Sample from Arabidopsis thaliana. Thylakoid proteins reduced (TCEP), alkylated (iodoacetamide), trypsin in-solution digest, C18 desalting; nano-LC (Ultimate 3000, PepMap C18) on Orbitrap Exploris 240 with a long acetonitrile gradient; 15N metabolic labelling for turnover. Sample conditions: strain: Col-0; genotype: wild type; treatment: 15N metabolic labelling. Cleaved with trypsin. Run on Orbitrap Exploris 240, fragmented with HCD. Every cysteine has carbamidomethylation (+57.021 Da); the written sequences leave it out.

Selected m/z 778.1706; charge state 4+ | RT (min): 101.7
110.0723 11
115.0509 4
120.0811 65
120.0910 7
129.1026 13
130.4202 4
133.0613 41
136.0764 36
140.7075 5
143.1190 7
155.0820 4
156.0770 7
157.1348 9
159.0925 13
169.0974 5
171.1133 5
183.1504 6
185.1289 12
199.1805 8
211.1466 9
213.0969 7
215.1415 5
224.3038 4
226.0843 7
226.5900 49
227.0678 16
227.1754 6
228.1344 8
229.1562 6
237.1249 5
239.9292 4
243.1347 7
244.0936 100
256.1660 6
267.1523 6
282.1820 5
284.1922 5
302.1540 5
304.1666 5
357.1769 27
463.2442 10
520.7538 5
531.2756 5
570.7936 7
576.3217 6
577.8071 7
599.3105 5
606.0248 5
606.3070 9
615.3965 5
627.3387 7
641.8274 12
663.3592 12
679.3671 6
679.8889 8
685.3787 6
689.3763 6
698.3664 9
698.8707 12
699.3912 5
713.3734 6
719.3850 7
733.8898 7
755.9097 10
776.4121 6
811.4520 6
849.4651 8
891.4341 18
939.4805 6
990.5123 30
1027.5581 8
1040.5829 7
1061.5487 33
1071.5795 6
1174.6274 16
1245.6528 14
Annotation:
110.0723,imm(H)
136.0764,imm(Y)
156.0770,y1
213.0969,y2
226.0843,b2-H2O
227.0678,b2-NH3
228.1344,internal VGA
244.0936,b2
256.1660,internal AAL
357.1769,b3
463.2442,y4
531.2756,y10++
576.3217,y5
599.3105,b5
776.4121,y7
891.4341,y8
990.5123,y9
1061.5487,y10
1174.6274,y11
1245.6528,y12
Call: DQLLELTPHTYVGAAAALALAVDEALHLGH
Posterior probability: 0.90
Mods: none; Monoisotopic mass: 3108.6244 Da; Precursor error: +9.3 ppm; Explained intensity: 41%; Backbone bonds with an ion: 13 of 29; Measured neutral mass: 3108.653 Da